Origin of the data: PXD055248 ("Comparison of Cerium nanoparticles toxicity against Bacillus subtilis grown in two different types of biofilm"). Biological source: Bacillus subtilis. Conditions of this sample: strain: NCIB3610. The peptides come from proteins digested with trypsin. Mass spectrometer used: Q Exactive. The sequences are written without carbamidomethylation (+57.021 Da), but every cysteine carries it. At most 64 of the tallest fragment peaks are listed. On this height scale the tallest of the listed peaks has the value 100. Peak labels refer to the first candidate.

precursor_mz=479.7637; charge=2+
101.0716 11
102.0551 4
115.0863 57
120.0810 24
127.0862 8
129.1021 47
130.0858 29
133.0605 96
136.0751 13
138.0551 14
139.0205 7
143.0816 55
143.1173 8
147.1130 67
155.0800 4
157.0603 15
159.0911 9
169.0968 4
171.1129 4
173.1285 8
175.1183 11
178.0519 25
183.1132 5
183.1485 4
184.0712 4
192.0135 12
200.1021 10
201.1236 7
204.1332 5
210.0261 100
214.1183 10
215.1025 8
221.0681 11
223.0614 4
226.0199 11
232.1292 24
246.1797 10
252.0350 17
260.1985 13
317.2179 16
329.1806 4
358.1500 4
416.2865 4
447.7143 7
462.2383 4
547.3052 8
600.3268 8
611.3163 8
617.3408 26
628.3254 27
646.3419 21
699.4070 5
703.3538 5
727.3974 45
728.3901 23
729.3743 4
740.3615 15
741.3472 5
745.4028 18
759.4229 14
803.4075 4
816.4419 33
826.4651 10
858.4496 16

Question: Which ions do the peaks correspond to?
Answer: y1 133.06, b7 727.40, b6 628.33, y2 232.13, y2-H2O 214.12, b8 826.47, y2-NH3 215.10, b2-NH3 183.11, a7 699.41, E immonium 102.06, b3 329.18

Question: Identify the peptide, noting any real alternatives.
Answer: KAEDALVVN
Confidence in the match: probable
Other contenders: -

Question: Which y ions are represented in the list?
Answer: y1 and y2.

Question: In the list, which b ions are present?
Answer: b3, b6, b7 and b8.

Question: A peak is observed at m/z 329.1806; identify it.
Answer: The ion at m/z 329.1806 is b3, corresponding to the first 3 residues (KAE), charge 1+.